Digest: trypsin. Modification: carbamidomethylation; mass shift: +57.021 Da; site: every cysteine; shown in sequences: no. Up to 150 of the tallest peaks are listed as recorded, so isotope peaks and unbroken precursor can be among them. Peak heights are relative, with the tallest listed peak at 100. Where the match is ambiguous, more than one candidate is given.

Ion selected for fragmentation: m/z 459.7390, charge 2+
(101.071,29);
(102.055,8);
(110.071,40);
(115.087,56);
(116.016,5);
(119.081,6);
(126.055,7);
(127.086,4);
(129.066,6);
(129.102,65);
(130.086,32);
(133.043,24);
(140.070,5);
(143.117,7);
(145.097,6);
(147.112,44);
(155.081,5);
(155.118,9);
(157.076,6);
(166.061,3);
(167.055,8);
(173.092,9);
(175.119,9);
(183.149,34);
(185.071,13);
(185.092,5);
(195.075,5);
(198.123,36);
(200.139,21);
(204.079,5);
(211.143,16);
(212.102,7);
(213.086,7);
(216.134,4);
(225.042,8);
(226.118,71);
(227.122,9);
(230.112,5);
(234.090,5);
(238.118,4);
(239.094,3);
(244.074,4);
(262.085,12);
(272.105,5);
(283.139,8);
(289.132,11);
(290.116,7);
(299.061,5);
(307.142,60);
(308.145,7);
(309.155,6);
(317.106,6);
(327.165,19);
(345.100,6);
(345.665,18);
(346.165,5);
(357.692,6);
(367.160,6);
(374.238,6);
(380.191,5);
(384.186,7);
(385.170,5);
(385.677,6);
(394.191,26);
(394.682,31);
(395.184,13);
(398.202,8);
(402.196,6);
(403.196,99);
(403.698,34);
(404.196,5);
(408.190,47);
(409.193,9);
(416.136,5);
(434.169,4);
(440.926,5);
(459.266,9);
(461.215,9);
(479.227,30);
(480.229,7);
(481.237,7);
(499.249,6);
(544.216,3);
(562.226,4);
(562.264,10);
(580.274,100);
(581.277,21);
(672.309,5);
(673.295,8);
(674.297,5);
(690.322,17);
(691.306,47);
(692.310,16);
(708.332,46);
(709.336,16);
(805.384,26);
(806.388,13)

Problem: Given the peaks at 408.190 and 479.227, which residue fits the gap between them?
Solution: It works out to 71.037, which fits alanine (A) (residue mass 71.037).

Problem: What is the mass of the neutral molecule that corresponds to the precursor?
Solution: Taking the proton mass 1.00728 off the m/z and then multiplying by 2 gives 917.463 Da.

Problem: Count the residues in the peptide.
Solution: Number of residues: 8.

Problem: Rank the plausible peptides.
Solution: LPQTATCK
ID confidence: 99%

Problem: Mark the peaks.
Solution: Q immonium 101.071; y1-H2O 129.102; y1-NH3 130.086; C(cam) immonium 133.043; int. TA-CO 145.097; y1 147.112; int. TA-H2O 155.081; int. TA 173.092; a2 183.149; int. PQ-CO 198.123; b2 211.143; int. QT-H2O 212.102; int. PQ 226.118; int. PQ isotope 227.122; int. QT 230.112; int. TC-CO 234.090; int. TC-H2O 244.074; int. TC 262.085; y2-H2O 289.132; y2-NH3 290.116; y2 307.142; y2 isotope 308.145; int. PQT-H2O 309.155; int. PQT 327.165; y6-H2O^2+ 345.665; y6-H2O^2+ isotope 346.165; y7-H2O^2+ 394.191; y7-NH3^2+ 394.682; y7-NH3^2+ isotope 395.184; int. PQTA 398.202; int. QTAT 402.196; y7^2+ 403.196; y7^2+ isotope 403.698; y7^2+ 2nd isotope 404.196; y3 408.190; y3 isotope 409.193; int. TATC 434.169; y4-H2O 461.215; y4 479.227; y4 isotope 480.229; int. PQTAT 499.249; y5-H2O 562.264; y5 580.274; y5 isotope 581.277; y6-H2O 690.322; y6-NH3 691.306; y6-NH3 isotope 692.310; y6 708.332; y6 isotope 709.336; y7 805.384; y7 isotope 806.388